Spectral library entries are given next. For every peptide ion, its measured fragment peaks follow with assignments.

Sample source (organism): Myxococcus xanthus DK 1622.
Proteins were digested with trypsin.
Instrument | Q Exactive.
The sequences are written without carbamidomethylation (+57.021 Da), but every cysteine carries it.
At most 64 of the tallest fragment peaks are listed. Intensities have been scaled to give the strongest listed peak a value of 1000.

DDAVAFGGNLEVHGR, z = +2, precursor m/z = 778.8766
1156.583|641 y11
1085.550|494 y10
938.655|46
938.480|588 y9
881.456|50 y8
824.441|56 y7
628.329|37 y12 2+
597.306|54 y5
577.815|61
529.294|51
474.303|60
472.204|115 b5
468.266|127 y4
418.195|37
401.166|277 b4
373.174|49 a4
373.133|41
369.200|193 y3
355.163|48
302.098|1000 b3
286.139|44 int DAV
274.103|109 a3
242.150|35 int AVA
232.141|107 y2
231.061|279 b2
216.098|34
191.118|34
177.456|30
175.119|148 y1
147.113|29
136.076|46
129.102|55
Confidence: 0.99

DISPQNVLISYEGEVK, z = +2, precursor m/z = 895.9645
1562.808|62 y14
1475.775|237 y13
1389.700|44
1378.729|65 y12
1361.695|66 y12-NH3
1250.664|426 y11
1202.678|49
1136.618|251 y10
1103.617|117
1102.607|68
1037.551|1000 y9
990.531|67
989.532|57
988.548|46
924.467|573 y8
889.487|199
811.382|797 y7
781.908|57 y14 2+
754.368|89 b7
752.431|38
738.391|395 y13 2+
737.350|73 b7-NH3
729.876|115 y13-NH3 2+
724.349|178 y6
665.399|66 int PQNVLI
639.350|66
638.275|78 b6-NH3
610.284|38
561.289|123 y5
552.315|141 int PQNVL
535.287|51
526.262|184
524.318|39
509.235|76
498.265|47
445.249|44
439.230|335 int PQNV
432.246|202 y4
427.195|94 int SPQN
411.235|108
410.168|44
340.161|360 int PQN
327.204|44 int NVL
325.151|46
316.151|97 b3
316.113|43 int EGE
313.150|53 int SPQ
312.165|50
295.139|39 int SPQ-H2O
246.181|188 y2
243.109|46 int QN
240.134|38
229.118|373 b2
226.119|525 int PQ
201.123|531 a2
198.124|79 int PQ-CO
187.071|52 int EG
185.092|92 int SP
175.119|84
157.098|47 int SP-CO
147.113|135 y1
136.076|51 imm(Y)
130.086|67 y1-NH3
129.102|106 y1-H2O
Confidence: 0.99

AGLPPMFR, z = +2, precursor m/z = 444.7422
858.501|10
787.464|12
674.383|24
647.333|316 y5
630.307|27 y5-NH3
629.322|13
587.303|15
550.281|280 y4
546.288|30
491.235|14
485.271|16
453.229|28 y3
429.757|17
429.090|18
359.029|405
342.997|13
341.016|27
337.694|15
324.170|442 y5 2+
322.187|12 y2
314.170|10
288.203|29
275.644|117 y4 2+
243.137|16
243.115|11
242.150|36 b3
231.062|19
226.118|20
225.043|27
223.063|11
215.139|15
214.155|14 a3
203.066|27
201.123|16
197.128|19
187.144|14
185.056|54
183.149|12
175.119|77 y1
171.113|12 int GL
167.056|96
158.092|10 y1-NH3
157.134|18
149.045|24
143.118|17 int GL-CO
136.076|19
129.102|67
129.066|27 b2
126.055|14
120.081|30 imm(F)
102.056|10
101.071|13 a2
91.058|108
88.040|56
86.097|1000 imm(L/I)
84.081|30
84.045|12
73.048|69
72.082|44
70.066|445 imm(P)
Confidence: 0.99

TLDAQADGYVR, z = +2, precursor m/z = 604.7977
994.458|308 y9
977.447|33
922.554|62
879.428|164 y8
850.447|120
809.412|41
808.396|145 y7
791.370|76 y7-NH3
753.397|26
749.424|62
717.360|25
685.423|33
680.337|301 y6
609.300|182 y5
587.306|34
541.309|177
537.290|93
494.272|275 y4
446.297|31
425.725|79
423.260|34
391.234|90
347.230|74
330.165|191 b3
330.130|33
315.130|30 int DAQ
310.175|143
296.162|68
292.166|32
286.150|30
280.167|31
274.188|28 y2
269.124|25
246.157|30
235.144|26
234.144|119
226.082|73
216.134|25
215.139|241 b2
200.139|33
200.103|24 int AQ
187.144|1000 a2
187.072|82 int DA
186.087|82
183.076|30
175.119|282 y1
171.114|23
169.133|25
169.061|26
159.076|85 int DA-CO
155.082|23
147.113|267
143.118|68
141.066|27
136.076|441 imm(Y)
130.087|93
129.102|316
120.081|28
110.072|183
102.055|91
101.072|134 imm(Q)
86.097|371 imm(L/I)
84.082|170
84.045|147 imm(Q-NH3)
Confidence: 0.99

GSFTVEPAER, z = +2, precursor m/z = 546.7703
994.451|237
976.442|62
865.409|471
864.375|62
848.395|29
801.413|300 y7
734.367|237
700.364|281 y6
634.298|102
633.318|126
601.293|288 y5
583.280|32 y5-H2O
472.252|509 y4
468.291|33
455.225|58 y4-NH3
432.691|65
415.183|28
393.175|28 b4
375.166|75 b4-H2O
347.172|31
344.146|163
303.177|93
288.203|197
274.120|99 b3-H2O
272.171|77
249.124|93
231.113|53
230.113|30
229.118|30
227.103|578
221.128|97
215.102|203
207.112|53
201.124|153
201.106|29
201.086|67
199.108|627
187.108|231
185.128|35
183.113|72
183.077|30
176.107|29
175.119|423 y1
173.128|207
171.113|169
158.092|73 y1-NH3
157.134|34
157.098|97
147.113|128
143.118|236
136.076|183
132.102|119
130.087|66
129.102|277
120.081|1000 imm(F)
115.087|35
112.087|62 imm(R-NH3)
110.072|248
104.053|203
102.055|109 imm(E)
101.071|107
86.097|595
84.082|173
84.045|122 imm(E-H2O)
Confidence: 0.99

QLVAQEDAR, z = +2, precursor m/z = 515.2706
883.493|51
855.495|62
812.307|61
811.439|99
788.390|299 y7
784.435|173
783.441|96
741.276|162
740.406|171
712.402|55
689.322|323 y6
628.341|81
618.284|122 y5
612.346|131
601.262|52 y5-NH3
553.213|76
541.310|110
527.294|67
506.771|62
506.262|127 precursor-H2O 2+
490.226|72 y4
422.170|76
361.183|55 y3
324.191|81 b3-NH3
307.144|244
306.677|47
303.202|65
296.196|52
292.679|48
246.181|51
246.156|463 y2
242.150|123 b2
225.123|56 b2-NH3
224.139|182 b2-H2O
217.082|253
214.155|232 a2
214.119|59
201.087|360
200.103|149
199.071|81
197.129|185
196.145|201
186.123|157
183.077|48
175.119|133 y1
173.092|56
159.076|112
157.134|70
155.081|62
147.113|258
141.066|59
130.086|134
129.102|210
129.066|98
127.087|79
104.053|75
102.055|183 imm(E)
101.071|216 a1
90.056|63
86.097|131 imm(L/I)
84.082|141
84.045|288 imm(E-H2O)
74.061|382
72.082|1000 imm(V)
Confidence: 0.99